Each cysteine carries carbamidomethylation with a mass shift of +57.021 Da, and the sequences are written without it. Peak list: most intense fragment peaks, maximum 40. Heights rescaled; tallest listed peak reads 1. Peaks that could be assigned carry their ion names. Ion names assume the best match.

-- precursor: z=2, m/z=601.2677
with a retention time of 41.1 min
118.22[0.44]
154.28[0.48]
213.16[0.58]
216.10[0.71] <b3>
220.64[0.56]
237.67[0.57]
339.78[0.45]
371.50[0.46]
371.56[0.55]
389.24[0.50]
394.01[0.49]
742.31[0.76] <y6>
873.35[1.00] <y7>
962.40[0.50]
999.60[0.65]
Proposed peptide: SAGIMDHDEAR
Probability: 0.85
Other candidates: nothing close
Molecular formula: C47H76N16O19S; Calculated mass: 1200.5193 Da; Precursor mass error: +1.3 ppm; Intensity explained: 28%; Cleavages seen: 3 of 10; Precursor neutral mass: 1200.521 Da; Termini: one end was not made by the enzyme

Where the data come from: The biological material was derived from Physcomitrium patens. Proteins were digested with trypsin. Spectra from Q Exactive, fragmentation method HCD.